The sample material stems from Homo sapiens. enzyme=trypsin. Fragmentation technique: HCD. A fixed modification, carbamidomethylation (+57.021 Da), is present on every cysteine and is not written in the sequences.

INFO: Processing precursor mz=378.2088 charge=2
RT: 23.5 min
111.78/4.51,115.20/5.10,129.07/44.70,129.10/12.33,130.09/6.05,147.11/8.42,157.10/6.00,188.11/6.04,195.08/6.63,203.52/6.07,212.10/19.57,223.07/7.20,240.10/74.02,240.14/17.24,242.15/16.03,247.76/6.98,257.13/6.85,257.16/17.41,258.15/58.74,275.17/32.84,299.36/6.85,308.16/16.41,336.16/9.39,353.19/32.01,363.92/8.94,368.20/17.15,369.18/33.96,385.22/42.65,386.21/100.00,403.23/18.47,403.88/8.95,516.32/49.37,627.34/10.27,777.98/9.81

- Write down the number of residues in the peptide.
  The peptide has 6 residues.

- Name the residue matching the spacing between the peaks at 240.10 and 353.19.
  The match is leucine or isoleucine (L/I): gap 113.09, residue mass 113.08.

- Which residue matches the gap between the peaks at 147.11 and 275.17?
  Observed 128.06, residue mass 128.06, matched to glutamine (Q).

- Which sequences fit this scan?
  (pyro)-QQLQQK (probable, 90%) or (pyro)-QQIQQK (unlikely, 5%)
I/L variants: identical fragment masses.

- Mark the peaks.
  y3-NH3 = 386.21 | b2 = 240.10 | y2-NH3 = 258.15 | y4 = 516.32 | y3-H2O = 385.22 | y2 = 275.17 | b3 = 353.19 | a2 = 212.10 | y3 = 403.23 | y2-H2O = 257.16 | QL internal = 242.15 | y1-H2O = 129.10 | b3-NH3 = 336.16 | y1 = 147.11 | b2-NH3 = 223.07 | QQ internal = 257.13 | y1-NH3 = 130.09

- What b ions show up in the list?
  b2 and b3.